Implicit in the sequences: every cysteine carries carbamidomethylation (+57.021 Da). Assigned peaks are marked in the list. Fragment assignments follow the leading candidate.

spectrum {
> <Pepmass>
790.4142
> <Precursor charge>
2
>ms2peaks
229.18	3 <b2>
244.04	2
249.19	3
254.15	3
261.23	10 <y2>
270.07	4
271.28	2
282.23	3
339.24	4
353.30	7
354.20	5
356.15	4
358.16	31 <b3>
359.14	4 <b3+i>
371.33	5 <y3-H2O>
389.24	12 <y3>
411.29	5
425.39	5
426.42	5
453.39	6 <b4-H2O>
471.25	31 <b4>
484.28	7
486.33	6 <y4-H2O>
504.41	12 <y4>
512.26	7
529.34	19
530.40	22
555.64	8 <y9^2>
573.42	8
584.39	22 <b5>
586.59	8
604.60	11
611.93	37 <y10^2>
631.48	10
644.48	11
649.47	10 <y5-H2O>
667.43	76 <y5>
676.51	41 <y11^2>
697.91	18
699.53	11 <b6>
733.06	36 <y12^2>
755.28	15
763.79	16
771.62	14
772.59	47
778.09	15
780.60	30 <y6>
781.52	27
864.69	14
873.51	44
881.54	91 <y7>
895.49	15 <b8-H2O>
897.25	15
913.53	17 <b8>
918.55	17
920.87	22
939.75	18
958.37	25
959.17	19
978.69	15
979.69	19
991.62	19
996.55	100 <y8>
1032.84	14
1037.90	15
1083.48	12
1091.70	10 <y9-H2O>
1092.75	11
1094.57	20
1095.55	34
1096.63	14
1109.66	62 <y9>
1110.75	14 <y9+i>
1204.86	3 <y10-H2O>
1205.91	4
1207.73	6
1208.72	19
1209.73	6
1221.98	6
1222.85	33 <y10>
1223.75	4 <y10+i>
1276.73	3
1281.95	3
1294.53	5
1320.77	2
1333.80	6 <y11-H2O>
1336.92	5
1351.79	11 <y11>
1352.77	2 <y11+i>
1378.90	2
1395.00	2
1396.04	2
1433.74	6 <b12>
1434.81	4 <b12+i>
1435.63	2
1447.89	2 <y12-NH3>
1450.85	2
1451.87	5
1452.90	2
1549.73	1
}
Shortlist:
1. DIELLDTLYDKNK | 99%
Modified residues: none
Molecular formula: C70H114N16O25
Monoisotopic mass: 1578.8141 Da
Precursor error: -0.2 ppm
Cleavages seen: 12 of 12
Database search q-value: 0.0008
Protein match: TelA-like protein SAV1406 (SAV1406, P60107)
Species: Staphylococcus aureus
Observed mass: 1578.814 Da
Residues the ladder does not order: none

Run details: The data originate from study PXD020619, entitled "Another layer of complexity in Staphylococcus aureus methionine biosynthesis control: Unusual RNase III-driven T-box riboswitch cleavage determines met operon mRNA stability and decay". Source organism: Staphylococcus aureus subsp. aureus str. Newman. The sample: strain: Newman; material: cells; medium: chemically defined medium without methionine; treatment: methionine addition after methionine deprivation; dose: 10 mM methionine. Proteins were digested with trypsin. Low-resolution MS/MS; allow 0.5 m/z on fragment masses.